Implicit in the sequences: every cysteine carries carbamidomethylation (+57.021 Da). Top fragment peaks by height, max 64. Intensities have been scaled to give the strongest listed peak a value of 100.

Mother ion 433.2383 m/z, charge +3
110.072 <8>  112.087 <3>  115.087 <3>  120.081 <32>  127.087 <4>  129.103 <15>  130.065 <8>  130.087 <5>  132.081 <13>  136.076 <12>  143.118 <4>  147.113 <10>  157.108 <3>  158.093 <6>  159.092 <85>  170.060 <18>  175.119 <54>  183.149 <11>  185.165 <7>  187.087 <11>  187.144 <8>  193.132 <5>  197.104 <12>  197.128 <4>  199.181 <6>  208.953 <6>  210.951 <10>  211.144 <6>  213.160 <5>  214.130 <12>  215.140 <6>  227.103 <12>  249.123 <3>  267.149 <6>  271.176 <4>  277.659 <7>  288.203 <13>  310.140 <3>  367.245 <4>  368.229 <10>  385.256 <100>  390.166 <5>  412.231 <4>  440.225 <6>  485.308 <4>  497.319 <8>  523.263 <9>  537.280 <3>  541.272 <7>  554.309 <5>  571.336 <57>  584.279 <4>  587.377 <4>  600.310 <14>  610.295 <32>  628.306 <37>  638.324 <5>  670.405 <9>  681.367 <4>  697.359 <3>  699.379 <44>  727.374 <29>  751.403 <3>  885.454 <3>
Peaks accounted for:
- 175.12: y1
- 288.20: y2
- 385.26: y3
- 193.13: y3^2
- 571.34: y4
- 670.41: y5
- 214.13: b2
- 440.23: b4
- 541.27: b5
- 628.31: b6
- 727.37: b7
- 157.11: y1-H2O
- 158.09: y1-NH3
- 271.18: y2-NH3
- 367.25: y3-H2O
- 368.23: y3-NH3
- 554.31: y4-NH3
- 277.66: y4-NH3^2
- 197.10: b2-NH3
- 523.26: b5-H2O
- 610.30: b6-H2O
- 412.23: a4
- 600.31: a6
- 699.38: a7
- 183.15: int PL-CO
- 211.14: int PL
- 227.10: int PE
- 112.09: imm. R-NH3
- 159.09: imm. W
Possible peptides:
* GRPETSVWPLR	confident, 99%
Modified residues: none
Molecular formula: C58H92N18O16
Theoretical neutral mass: 1296.6939 Da
Error: -0.6 ppm
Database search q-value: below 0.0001
From protein: Zinc finger and BTB domain-containing protein 10 (ZBTB10, Q96DT7)
Location: 141-151
Species: Homo sapiens
Measured neutral mass: 1296.693 Da

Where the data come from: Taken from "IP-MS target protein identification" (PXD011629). Conditions of this sample: material: SDS-PAGE gel band of immunoprecipitate; treatment: immunoprecipitation with monoclonal antibody; extract: antibody pull-down, in-gel digest. The protein sample was treated with trypsin for digestion. Peptides were fragmented with HCD.